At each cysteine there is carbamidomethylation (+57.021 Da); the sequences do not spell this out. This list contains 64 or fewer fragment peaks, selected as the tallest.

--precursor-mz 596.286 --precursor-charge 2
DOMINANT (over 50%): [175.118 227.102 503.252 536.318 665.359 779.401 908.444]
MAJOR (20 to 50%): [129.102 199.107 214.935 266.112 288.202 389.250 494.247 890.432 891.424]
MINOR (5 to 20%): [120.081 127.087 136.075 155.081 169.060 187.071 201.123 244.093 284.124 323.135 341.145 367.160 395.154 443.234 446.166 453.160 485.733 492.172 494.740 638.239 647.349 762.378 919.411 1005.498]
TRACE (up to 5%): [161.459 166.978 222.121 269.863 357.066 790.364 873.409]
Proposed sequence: EGPENEFTIR
Certainty: 0.99
PTMs: none; Formula: C51H78N14O19; Theoretical neutral mass: 1190.5568 Da; Bond coverage: 8 of 9; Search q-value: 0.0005; From protein: Protocadherin Fat 4 (FAT4, A0A2B4T2G2); Location: 2910-2919; Neutral mass: 1190.557 Da; Stretches of unproven order: E1-G2
Ions assigned: 779.401 = y6, 665.359 = y5, 536.318 = y4, 175.118 = y1, 227.102 = int(PE), 503.252 = y8++, 908.444 = y7, 389.250 = y3, 266.112 = b3-H2O, 288.202 = y2, 199.107 = int(PE-CO), 890.432 = y7-H2O, 891.424 = y7-NH3, 494.247 = y8-H2O++, 494.740 = y8-NH3++, 341.145 = int(PEN), 762.378 = y6-NH3, 638.239 = b6-H2O, 647.349 = y5-H2O, 1005.498 = y8, 169.060 = b2-H2O, 244.093 = int(EN), 323.135 = int(PEN-H2O), 120.081 = imm(F), 395.154 = b4-H2O, 127.087 = int(GP-CO), 284.124 = b3, 155.081 = int(GP), 187.071 = b2

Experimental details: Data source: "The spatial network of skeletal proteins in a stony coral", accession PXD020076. Sample from Stylophora pistillata. Sample details: material: skeleton (cleaned skeletal powder); treatment: BS3 cross-linking; extract: EDTA-soluble skeletal organic matrix. Peptides were generated by digestion with trypsin. MS/MS acquired on Q Exactive HF.